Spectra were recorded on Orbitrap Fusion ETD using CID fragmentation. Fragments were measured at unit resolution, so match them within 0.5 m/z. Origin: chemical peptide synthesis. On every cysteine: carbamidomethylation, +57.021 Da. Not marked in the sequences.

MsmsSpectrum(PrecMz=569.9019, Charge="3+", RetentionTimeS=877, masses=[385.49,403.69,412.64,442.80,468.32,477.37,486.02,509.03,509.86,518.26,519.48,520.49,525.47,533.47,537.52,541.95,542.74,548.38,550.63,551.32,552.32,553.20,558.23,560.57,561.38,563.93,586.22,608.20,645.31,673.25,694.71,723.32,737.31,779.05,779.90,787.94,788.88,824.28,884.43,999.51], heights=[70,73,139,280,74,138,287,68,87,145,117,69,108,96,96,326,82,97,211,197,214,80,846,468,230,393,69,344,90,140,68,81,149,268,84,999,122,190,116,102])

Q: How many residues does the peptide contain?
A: Number of residues: 15.

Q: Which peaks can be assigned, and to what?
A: y5 = 608.20, y7 +SE = 824.28, y7^2+ = 412.64, y9^2+ +PN = 518.26, b5 = 586.22, b6 +S = 673.25, b7^2+ +P = 385.49, b8 +N = 884.43, b8^2+ = 442.80, b10^2+ +SE = 550.63, b12^2+ +CK = 694.71, b13^2+ +G = 723.32, b14^2+ +E = 787.94, y7-H2O^2+ = 403.69, y9-H2O^2+ = 509.03, b9-H2O^2+ = 477.37, b10-H2O^2+ = 541.95, b14-H2O^2+ = 779.05, a5 = 558.23, a6 = 645.31, y6 or y13^2+ = 737.31, precursor-H2O^3+ = 563.93

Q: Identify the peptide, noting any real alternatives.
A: FSHVDSPNSECKGED
Match confidence: 99%

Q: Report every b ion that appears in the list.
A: b5, b6, b7, b8, b10, b12, b13 and b14.

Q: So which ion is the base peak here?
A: The peak at m/z 787.94 is b14^2+: the first 14 residues (FSHVDSPNSECKGE), charge 2+.